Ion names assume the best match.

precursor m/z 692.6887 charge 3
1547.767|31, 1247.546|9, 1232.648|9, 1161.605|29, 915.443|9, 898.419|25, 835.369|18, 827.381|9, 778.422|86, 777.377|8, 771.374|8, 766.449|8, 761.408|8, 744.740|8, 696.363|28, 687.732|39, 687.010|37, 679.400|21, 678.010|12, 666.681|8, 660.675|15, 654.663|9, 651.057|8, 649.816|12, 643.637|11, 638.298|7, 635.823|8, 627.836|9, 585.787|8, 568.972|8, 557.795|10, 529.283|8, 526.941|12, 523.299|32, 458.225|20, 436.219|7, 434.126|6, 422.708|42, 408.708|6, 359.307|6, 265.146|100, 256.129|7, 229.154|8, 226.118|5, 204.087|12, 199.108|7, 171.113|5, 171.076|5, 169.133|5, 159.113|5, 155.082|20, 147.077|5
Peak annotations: 523.299 y5, 778.422 y8, 1161.605 y12, 1232.648 y13, 1547.767 y15, 529.283 b4, 265.146 b4²⁺, 422.708 b6²⁺, 915.443 b7, 458.225 b7²⁺, 585.787 b10²⁺, 649.816 b11²⁺, 777.377 b14²⁺, 827.381 b6-NH3, 898.419 b7-NH3, 687.010 p-NH3³⁺, 155.082 int(PG), 171.113 int(PT-CO), 199.108 int(PT), 226.118 int(QP), 256.129 int(PTG)
Best match: RRTDWEAPTGQPSAPGPRP (0.90)
Mods: none; Chemical formula: C89H138N30O28; Precursor mass error: +7.0 ppm; Intensity explained: 61%; Measured neutral mass: 2075.044 Da

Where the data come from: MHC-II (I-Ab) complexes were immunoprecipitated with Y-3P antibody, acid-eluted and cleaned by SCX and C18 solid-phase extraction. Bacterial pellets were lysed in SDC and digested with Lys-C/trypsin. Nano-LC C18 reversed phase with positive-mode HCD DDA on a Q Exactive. Digestion enzyme: none used. The mass spectrometer was Q Exactive.